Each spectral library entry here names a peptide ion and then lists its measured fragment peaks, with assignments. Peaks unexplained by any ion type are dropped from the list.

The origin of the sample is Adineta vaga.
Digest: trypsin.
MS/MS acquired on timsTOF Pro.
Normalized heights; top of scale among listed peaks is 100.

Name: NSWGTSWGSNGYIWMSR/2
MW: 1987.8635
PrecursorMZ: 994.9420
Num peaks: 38
262.154 10 y2
360.172 9 a3
370.151 15 b3-H2O
388.162 17 b3
393.193 20 y3
445.181 13 b4
528.219 27 b5-H2O
529.203 18 b5-NH3
546.230 18 b5
579.271 100 y4
615.252 38 b6-H2O
633.258 22 b6
692.358 38 y5
792.343 5 y14-H2O++
801.332 23 b7-H2O
801.367 6 y14++
801.867 11 y14++ isotope
819.342 14 b7
855.419 8 y6
858.354 11 b8-H2O
859.344 8 b8-NH3
876.359 14 b8
885.897 9 y15-NH3++
894.401 44 y15++
912.443 27 y7
929.396 6 y16-NH3++
985.930 33 p-H2O++
986.432 48 p-NH3++
1026.485 14 y8
1059.419 5 b10-H2O
1113.526 17 y9
1170.535 41 y10
1171.544 46 y10 isotope
1356.617 15 y11
1443.641 5 y12
1444.637 6 y12 isotope
1544.705 7 y13
1601.708 11 y14
Match confidence: 99%

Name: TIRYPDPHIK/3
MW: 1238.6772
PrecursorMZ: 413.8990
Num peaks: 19
260.196 5 y2
353.230 6 b3-H2O
371.241 26 b3
397.257 21 y3
422.217 5 b7++
426.227 7 y7-H2O++
447.197 8 internal PDPH
477.274 5 y4-NH3
494.309 81 y4
506.312 27 a4
513.282 11 y8++
517.281 5 b4-NH3
532.249 60 internal RYPD
534.299 31 b4
609.340 5 y5
706.393 11 y6
728.378 10 b6-H2O
746.389 100 b6
843.445 8 b7
Match confidence: 99%